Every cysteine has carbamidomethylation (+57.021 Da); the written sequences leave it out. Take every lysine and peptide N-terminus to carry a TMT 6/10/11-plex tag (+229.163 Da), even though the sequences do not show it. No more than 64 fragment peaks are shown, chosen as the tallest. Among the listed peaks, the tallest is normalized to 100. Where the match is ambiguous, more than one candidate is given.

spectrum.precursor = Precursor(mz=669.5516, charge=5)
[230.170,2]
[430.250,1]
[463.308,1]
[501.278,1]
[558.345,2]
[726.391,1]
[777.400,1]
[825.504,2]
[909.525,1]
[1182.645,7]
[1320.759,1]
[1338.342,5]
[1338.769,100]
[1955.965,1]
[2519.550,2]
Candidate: GLTGPIGPP(+15.99)GPAGAP(+15.99)GDKGESGP(+15.99)SGPAGPTGAR - 0.30 / anything else - 0.70
Assigned peaks:
230.170,cleaved tag
501.278,y5+
558.345,b4+
726.391,y8+
825.504,b7+
1955.965,y19+

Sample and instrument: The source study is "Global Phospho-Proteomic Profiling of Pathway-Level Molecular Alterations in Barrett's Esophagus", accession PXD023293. Species: Homo sapiens. The sample: material: esophageal biopsy; multiplexed: Barrett's esophagus, paired adjacent normal and non-Barrett's control biopsies. Protease used: trypsin. The peptides were measured on Q Exactive HF-X. These are deconvoluted peaks, so an ion of higher charge, the precursor included, can appear at its 1+ m/z.